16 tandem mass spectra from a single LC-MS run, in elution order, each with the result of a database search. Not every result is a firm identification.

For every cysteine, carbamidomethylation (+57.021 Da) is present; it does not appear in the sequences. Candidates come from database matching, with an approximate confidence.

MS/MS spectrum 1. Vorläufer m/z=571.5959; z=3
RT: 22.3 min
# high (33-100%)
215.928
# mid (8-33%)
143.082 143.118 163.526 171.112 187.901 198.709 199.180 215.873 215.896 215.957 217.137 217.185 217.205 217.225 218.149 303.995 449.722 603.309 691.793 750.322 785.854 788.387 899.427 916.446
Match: AAAVENHDGEGDTDIAK
Confidence: uncertain, 60%
Interpreted peaks: [(218.149, "y2"), (750.322, "y14^2+"), (785.854, "y15^2+"), (143.082, "b2"), (691.793, "y13-H2O^2+")]

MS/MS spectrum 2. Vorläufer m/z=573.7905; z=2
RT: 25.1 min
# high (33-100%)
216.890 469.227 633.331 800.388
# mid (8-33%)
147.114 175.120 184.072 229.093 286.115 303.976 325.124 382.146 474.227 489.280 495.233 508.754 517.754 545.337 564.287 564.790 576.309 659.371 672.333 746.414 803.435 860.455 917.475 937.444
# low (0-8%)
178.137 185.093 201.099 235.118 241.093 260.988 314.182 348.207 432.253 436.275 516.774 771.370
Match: QTNGSGGLDAVK
Confidence: probable, 95%
Precursor mass error: -1.1 ppm; From protein: Bcl-2-like protein 1 (bcl2l1, Q90Z98); Organism: Danio rerio; Order not fixed by the main ion series: Q1-T2, D9-V11
Interpreted peaks: [(147.114, "y1"), (432.253, "y4"), (545.337, "y5"), (659.371, "y7"), (746.414, "y8"), (803.435, "y9"), (917.475, "y10"), (564.790, "parent-H2O^2+")]

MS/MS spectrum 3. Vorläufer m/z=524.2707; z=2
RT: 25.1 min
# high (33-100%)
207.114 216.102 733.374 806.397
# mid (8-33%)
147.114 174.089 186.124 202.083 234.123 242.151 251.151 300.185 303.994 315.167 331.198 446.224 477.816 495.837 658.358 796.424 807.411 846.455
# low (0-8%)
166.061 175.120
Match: NSISTVDPSK
Confidence: probable, 85%
Precursor mass error: +2.3 ppm; From protein: Im:7162964 protein (fam177a1, A7MBV3); Organism: Danio rerio; Order not fixed by the main ion series: N1-S2, S4-V6, P8-S9
Interpreted peaks: [(147.114, "y1"), (331.198, "y3"), (446.224, "y4"), (733.374, "y7"), (846.455, "y8"), (202.083, "b2"), (315.167, "b3"), (174.089, "a2")]

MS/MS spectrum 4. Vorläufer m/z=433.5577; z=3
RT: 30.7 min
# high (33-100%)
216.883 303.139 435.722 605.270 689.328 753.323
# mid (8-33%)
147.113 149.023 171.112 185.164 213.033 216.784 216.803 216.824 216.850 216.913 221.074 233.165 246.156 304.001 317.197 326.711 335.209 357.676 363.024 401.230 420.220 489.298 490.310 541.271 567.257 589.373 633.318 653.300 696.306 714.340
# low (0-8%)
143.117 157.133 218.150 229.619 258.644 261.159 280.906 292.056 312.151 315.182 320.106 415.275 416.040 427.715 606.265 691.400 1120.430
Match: ESLVGVTHEEAK
Confidence: uncertain, 40%
Interpreted peaks: [(147.113, "y1"), (218.150, "y2"), (714.340, "y6"), (357.676, "y6^2+"), (435.722, "y8^2+"), (541.271, "b10^2+"), (229.619, "y4-H2O^2+"), (312.151, "b3-H2O")]

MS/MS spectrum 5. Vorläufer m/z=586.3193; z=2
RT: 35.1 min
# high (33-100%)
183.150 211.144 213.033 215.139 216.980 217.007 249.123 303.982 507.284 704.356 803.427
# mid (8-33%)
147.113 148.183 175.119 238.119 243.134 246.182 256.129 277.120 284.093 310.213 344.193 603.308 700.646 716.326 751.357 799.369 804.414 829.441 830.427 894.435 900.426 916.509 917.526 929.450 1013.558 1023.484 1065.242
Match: ASPLVTAAQEGK
Confidence: secure, 98%
Precursor mass error: -0.3 ppm; From protein: von Willebrand factor A domain-containing protein 8 (vwa8, B0R0T1); Organism: Danio rerio; Order not fixed by the main ion series: A1-S2, A7-G11
Interpreted peaks: [(147.113, "y1"), (603.308, "y6"), (704.356, "y7"), (803.427, "y8"), (916.509, "y9"), (1013.558, "y10"), (507.284, "y10^2+"), (256.129, "b3"), (238.119, "b3-H2O"), (310.213, "int(PLV)")]

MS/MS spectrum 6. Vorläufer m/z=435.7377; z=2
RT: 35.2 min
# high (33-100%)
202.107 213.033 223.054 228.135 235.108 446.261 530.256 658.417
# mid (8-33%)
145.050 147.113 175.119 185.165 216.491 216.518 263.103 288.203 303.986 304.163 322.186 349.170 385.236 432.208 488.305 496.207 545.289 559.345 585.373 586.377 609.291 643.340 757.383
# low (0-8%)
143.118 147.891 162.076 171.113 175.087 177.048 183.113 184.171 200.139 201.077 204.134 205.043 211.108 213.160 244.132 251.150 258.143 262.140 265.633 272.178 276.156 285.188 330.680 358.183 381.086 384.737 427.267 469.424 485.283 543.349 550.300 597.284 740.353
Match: INIPEER
Confidence: favoured, 75%
Interpreted peaks: [(175.119, "y1"), (304.163, "y2"), (530.256, "y4"), (265.633, "y4^2+"), (643.340, "y5"), (757.383, "y6"), (228.135, "b2"), (740.353, "y6-NH3"), (211.108, "b2-NH3"), (200.139, "a2")]

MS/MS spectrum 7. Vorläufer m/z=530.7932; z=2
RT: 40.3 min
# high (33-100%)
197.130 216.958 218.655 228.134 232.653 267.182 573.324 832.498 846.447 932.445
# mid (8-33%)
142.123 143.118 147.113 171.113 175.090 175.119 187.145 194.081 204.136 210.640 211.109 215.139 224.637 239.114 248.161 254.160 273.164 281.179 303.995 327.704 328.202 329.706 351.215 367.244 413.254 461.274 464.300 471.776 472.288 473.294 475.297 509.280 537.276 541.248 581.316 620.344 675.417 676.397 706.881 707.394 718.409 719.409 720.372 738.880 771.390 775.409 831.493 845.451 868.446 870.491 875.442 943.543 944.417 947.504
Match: LTAWQTVNK
Confidence: favoured, 70%
Interpreted peaks: [(147.113, "y1"), (461.274, "y4"), (775.409, "y6"), (846.447, "y7"), (947.504, "y8"), (215.139, "b2"), (197.130, "b2-H2O"), (187.145, "a2")]
Looks chimeric with: LPRPPPPDM(+15.99)PESLK/3 at m/z 530.62, with b3 367.244, b4 464.300, y5 573.324, b8 870.491, y8 932.445

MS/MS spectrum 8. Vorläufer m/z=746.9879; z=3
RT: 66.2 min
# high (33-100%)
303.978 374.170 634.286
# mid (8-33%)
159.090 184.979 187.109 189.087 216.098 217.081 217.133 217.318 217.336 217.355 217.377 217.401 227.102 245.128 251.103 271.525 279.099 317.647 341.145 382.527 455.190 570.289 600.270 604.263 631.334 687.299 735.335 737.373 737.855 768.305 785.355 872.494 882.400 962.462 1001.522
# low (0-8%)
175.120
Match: DTPENNPDTPFEFTPENM(+15.99)K
Confidence: probable, 90%
Precursor mass error: -0.2 ppm; From protein: NADH dehydrogenase [ubiquinone] flavoprotein 2, mitochondrial (ndufv2, Q6PBX8); Organism: Danio rerio; Order not fixed by the main ion series: D1-T2, P3-E12, P15-K19
Interpreted peaks: [(634.286, "y5"), (317.647, "y5^2+"), (735.335, "y6"), (882.400, "y7"), (217.081, "b2"), (570.289, "y5-CH4SO"), (189.087, "a2"), (341.145, "int(PEN)"), (374.170, "int(PFE)"), (455.190, "int(PENN)"), (687.299, "int(PDTPFE)")]

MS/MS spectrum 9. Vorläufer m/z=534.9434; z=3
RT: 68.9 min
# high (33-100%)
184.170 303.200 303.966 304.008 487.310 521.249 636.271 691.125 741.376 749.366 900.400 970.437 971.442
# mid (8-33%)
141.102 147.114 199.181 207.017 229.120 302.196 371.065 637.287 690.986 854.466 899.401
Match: KEPTGDILLDMTNR
Confidence: probable, 90%
Precursor mass error: +0.0 ppm; From protein: P-type phospholipid transporter (abca4b, F1R045); Organism: Danio rerio; Order not fixed by the main ion series: K1-I7, M11-R14
Interpreted peaks: [(521.249, "y4"), (636.271, "y5"), (749.366, "y6"), (741.376, "b7"), (854.466, "b8")]

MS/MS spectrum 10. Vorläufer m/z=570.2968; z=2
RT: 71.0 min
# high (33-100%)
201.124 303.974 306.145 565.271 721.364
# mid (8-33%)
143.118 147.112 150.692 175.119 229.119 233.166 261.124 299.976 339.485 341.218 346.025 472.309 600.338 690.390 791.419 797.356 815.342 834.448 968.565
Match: SAFIGVGFADR
Confidence: probable, 85%
Precursor mass error: +1.7 ppm; From protein: Adaptin ear-binding coat-associated protein 1 (necap1, Q6PC36); Organism: Danio rerio; Order not fixed by the main ion series: S1-F3, G5-V6, G7-D10
Interpreted peaks: [(175.119, "y1"), (565.271, "y5"), (721.364, "y7"), (834.448, "y8"), (306.145, "b3")]

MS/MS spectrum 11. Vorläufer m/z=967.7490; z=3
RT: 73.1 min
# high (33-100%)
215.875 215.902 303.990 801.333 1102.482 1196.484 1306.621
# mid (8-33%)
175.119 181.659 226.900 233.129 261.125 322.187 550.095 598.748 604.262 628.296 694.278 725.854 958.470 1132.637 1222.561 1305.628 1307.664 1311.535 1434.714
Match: TSTGSAGGQHAFPYVEDPSDEEMADFR
Confidence: uncertain, 60%
Interpreted peaks: [(175.119, "y1"), (322.187, "y2"), (1196.484, "y10"), (598.748, "y10^2+"), (1311.535, "y11"), (1102.482, "b12"), (604.262, "int(PYVED)")]

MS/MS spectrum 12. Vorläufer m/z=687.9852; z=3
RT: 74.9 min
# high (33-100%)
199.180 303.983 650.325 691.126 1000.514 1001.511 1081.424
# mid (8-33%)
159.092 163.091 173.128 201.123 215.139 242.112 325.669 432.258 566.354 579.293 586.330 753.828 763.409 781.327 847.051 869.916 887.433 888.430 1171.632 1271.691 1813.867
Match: KEDYLSDDDFALAM(+15.99)GISR
Confidence: probable, 90%
Precursor mass error: -1.1 ppm; From protein: Villin-1 (vil1, F1QVU3); Organism: Danio rerio; Order not fixed by the main ion series: K1-D9, F10-A11, G15-R18
Interpreted peaks: [(432.258, "y4"), (579.293, "y5"), (650.325, "y6"), (325.669, "y6^2+"), (763.409, "y7"), (1081.424, "b9"), (586.330, "y6-CH4SO")]

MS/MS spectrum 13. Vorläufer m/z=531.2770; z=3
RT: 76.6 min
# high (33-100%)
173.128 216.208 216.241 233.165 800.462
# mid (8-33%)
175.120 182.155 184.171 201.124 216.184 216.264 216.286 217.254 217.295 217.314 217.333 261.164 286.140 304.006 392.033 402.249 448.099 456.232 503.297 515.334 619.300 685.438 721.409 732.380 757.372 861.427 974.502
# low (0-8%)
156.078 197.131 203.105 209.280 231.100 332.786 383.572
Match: unidentified

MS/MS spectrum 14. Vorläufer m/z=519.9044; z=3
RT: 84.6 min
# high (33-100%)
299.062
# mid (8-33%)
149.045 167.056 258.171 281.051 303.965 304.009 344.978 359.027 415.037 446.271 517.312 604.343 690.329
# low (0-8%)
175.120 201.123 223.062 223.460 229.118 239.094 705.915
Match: none found

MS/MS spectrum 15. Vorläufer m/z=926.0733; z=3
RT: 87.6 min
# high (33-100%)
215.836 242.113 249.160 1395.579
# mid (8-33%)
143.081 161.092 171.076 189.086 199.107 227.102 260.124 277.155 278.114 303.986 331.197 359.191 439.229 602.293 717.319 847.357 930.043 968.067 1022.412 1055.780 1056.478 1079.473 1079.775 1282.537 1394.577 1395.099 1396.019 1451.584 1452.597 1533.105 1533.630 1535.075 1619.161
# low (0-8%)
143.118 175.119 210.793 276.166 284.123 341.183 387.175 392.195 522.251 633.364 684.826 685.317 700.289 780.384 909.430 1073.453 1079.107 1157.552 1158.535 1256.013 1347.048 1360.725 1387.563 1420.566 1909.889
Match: AHLSMCFPEYDGPNTFEDAGNYIK
Confidence: probable, 90%
Precursor mass error: +1.3 ppm; From protein: Guanine nucleotide-binding protein (G protein), alpha transducing activity polypeptide 1 (gnat1, Q90WX6); Organism: Danio rerio; Order not fixed by the main ion series: A1-C6, P8-E9, Y10-G12, P13-N14, T15-F16, D18-K24
Interpreted peaks: [(780.384, "y7"), (909.430, "y8"), (1157.552, "y10"), (684.826, "y12^2+"), (700.289, "b6"), (847.357, "b7"), (1073.453, "b9"), (522.251, "b5-H2O")]

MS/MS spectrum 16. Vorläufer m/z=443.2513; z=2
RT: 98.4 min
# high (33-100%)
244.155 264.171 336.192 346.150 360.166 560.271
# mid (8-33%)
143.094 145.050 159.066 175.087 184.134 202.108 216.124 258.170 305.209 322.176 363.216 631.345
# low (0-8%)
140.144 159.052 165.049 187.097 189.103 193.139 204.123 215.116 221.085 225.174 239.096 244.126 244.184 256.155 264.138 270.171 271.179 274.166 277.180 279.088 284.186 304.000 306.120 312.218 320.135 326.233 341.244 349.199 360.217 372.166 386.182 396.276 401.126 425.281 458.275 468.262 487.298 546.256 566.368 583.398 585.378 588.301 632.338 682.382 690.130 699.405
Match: unidentified

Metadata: Sample source (organism): Danio rerio. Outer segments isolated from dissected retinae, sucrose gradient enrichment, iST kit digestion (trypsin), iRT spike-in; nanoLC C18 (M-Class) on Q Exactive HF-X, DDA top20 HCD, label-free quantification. The sample: material: photoreceptor outer segments (retina); genotype: bbs1 knockout; time: adult, 5 months; extract: sucrose gradient enriched outer segments. The protease used was trypsin. For these spectra the fragmentation method was HCD.